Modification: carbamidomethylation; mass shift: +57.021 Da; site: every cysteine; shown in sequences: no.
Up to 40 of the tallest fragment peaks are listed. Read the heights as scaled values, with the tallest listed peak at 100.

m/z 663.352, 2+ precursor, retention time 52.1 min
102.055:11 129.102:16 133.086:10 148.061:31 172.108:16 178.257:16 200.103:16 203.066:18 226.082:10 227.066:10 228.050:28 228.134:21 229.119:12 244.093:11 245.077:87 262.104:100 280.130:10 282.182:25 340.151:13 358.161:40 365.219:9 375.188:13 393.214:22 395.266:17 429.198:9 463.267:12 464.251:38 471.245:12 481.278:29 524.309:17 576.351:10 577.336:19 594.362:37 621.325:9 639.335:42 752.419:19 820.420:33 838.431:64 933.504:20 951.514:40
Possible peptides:
- QAPLAIEDLLNE, almost certain, 99%
Modified residues: none | Elemental formula: C58H96N14O21 | Calculated mass: 1324.6874 Da | Share of listed intensity explained: 84% | Cleavages seen: 7 of 11 | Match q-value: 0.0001 | Protein: Ribosomal RNA processing protein 1 homolog A (RRP1, P56182) | Residues: 224-235 | Species: Homo sapiens | Measured neutral mass: 1324.689 Da | Residues whose order the peaks leave open: Q1-A2, P3-A5, E7-D8
Fragment matches:
102.055: immonium E
148.061: y1+
172.108: a2+
200.103: b2+
228.134: int LN
229.119: int DL
244.093: y2-H2O+
245.077: y2-NH3+
262.104: y2+
280.130: b3-NH3+
282.182: int APL
358.161: y3-NH3+
375.188: y3+
393.214: b4-NH3+
395.266: int PLAI
429.198: int AIED
463.267: b5-H2O+
464.251: b5-NH3+
471.245: y4-NH3+
481.278: b5+
524.309: int PLAIE
576.351: b6-H2O+
577.336: b6-NH3+
594.362: b6+
639.335: int PLAIED
820.420: b8-H2O+
838.431: b8+
933.504: b9-H2O+
951.514: b9+

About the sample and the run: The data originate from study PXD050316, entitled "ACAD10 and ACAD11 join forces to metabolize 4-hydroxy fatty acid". The analysed material came from Homo sapiens. Experimental condition: material: cell lysate affinity pull-down; extract: anti-HA pull-down. Proteolytic enzyme: Glu-C. Instrument: Orbitrap Fusion Lumos, HCD.